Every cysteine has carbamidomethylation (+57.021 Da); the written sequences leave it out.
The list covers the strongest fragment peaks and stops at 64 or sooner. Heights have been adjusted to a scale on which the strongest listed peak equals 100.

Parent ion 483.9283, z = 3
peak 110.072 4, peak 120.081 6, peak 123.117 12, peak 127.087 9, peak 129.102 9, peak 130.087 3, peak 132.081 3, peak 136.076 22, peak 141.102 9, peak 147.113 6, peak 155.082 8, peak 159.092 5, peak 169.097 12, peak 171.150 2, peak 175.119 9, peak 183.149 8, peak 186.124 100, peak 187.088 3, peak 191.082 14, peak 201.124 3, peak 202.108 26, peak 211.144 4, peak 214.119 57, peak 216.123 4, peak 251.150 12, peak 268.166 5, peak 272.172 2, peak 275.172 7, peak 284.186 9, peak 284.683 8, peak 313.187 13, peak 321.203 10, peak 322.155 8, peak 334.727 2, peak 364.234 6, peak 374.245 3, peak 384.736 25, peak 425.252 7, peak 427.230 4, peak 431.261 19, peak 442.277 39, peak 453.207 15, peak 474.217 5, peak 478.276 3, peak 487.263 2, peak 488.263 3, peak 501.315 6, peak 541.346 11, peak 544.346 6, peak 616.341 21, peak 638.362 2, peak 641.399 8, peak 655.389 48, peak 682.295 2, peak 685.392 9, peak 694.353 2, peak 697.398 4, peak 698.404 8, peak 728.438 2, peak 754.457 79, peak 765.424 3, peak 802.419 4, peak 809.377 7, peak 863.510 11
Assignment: LHLNTDDPIGVGAK (fairly high)
Modifications: none; Elemental formula: C63H104N18O21; Calculated monoisotopic mass: 1448.7623 Da; Precursor error: +0.5 ppm; Cleavages seen: 9 of 13; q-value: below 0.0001; Measured neutral mass: 1448.763 Da; Residues whose order the peaks leave open: L1-H2, T5-D6, G10-V11, G12-A13
Ions assigned: 431.261 = y5; 251.150 = b2; 321.203 = y7++; 129.102 = y1-H2O; 641.399 = y7; 809.377 = b7; 275.172 = y3; 364.234 = b3; 544.346 = y6; 147.113 = y1; 110.072 = H immonium; 130.087 = y1-NH3; 201.124 = y2-NH3; 478.276 = b4; 694.353 = b6
Another precursor seems to contribute: NVVNVPLGR (2+), giving 175.119 = y1; 214.119 = b2; 313.187 = b3; 427.230 = b4; 442.277 = y4; 541.346 = y5; 655.389 = y6; 754.457 = y7

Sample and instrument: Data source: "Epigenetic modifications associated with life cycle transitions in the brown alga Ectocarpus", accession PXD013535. The sample was obtained from Ectocarpus siliculosus. The sample: strain: Ec32; material: histones from isolated nuclei; extract: acid-extracted histones, SDS-PAGE gel band, protease digest. Digestion was done with trypsin. The fragmentation method was HCD, and the measurements were made on Q Exactive HF-X.